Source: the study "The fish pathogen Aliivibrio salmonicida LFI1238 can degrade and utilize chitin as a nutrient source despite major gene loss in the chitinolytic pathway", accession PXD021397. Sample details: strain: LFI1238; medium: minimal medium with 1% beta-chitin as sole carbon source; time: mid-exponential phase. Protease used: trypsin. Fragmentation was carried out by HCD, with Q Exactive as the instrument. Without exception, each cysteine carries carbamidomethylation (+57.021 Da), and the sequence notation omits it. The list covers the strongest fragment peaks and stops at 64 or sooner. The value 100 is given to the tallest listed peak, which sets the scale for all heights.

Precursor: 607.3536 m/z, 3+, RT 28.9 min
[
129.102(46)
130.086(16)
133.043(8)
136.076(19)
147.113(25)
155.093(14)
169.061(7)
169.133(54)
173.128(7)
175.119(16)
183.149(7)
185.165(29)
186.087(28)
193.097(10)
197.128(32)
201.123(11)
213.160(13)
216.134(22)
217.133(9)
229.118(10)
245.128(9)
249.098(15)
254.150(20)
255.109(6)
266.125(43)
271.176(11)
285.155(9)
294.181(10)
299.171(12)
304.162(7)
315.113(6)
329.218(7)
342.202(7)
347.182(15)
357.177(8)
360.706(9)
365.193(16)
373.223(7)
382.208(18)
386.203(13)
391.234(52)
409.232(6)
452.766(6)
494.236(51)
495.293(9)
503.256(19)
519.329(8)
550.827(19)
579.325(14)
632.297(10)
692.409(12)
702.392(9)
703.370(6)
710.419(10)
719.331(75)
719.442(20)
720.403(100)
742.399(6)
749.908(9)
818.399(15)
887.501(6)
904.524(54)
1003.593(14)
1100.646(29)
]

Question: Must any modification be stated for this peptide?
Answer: Negative.

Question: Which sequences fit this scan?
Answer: HQVEILPVGQISKPFK
Certainty: 99%

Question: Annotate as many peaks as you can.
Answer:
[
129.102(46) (y1-H2O)
130.086(16) (y1-NH3)
133.043(8) (none)
136.076(19) (none)
147.113(25) (y1)
155.093(14) (none)
169.061(7) (none)
169.133(54) (PV-CO internal)
173.128(7) (IS-CO internal)
175.119(16) (none)
183.149(7) (none)
185.165(29) (none)
186.087(28) (GQ internal)
193.097(10) (none)
197.128(32) (PV internal)
201.123(11) (IS internal)
213.160(13) (none)
216.134(22) (SK internal)
217.133(9) (PF-CO internal)
229.118(10) (VE internal)
245.128(9) (PF internal)
249.098(15) (b2-NH3)
254.150(20) (PVG internal)
255.109(6) (none)
266.125(43) (b2)
271.176(11) (none)
285.155(9) (VGQ internal)
294.181(10) (y2)
299.171(12) (GQI internal)
304.162(7) (b5++)
315.113(6) (none)
329.218(7) (ISK internal)
342.202(7) (VEI internal)
347.182(15) (b3-H2O)
357.177(8) (QVE internal)
360.706(9) (b6++)
365.193(16) (b3)
373.223(7) (y3-H2O)
382.208(18) (PVGQ internal)
386.203(13) (GQIS internal)
391.234(52) (y3)
409.232(6) (b7++)
452.766(6) (y8++)
494.236(51) (b4)
495.293(9) (PVGQI internal)
503.256(19) (none)
519.329(8) (y4)
550.827(19) (y10++)
579.325(14) (none)
632.297(10) (none)
692.409(12) (a6)
702.392(9) (b6-H2O)
703.370(6) (b6-NH3)
710.419(10) (none)
719.331(75) (none)
719.442(20) (y6)
720.403(100) (b6)
742.399(6) (none)
749.908(9) (none)
818.399(15) (none)
887.501(6) (y8-NH3)
904.524(54) (y8)
1003.593(14) (y9)
1100.646(29) (y10)
]
Looks chimeric with: VLCATALGNTVSEAQER [z=3] - 175.12 y1 | 213.16 b2 | 503.26 y4 | 632.30 y5 | 719.33 y6 | 818.40 y7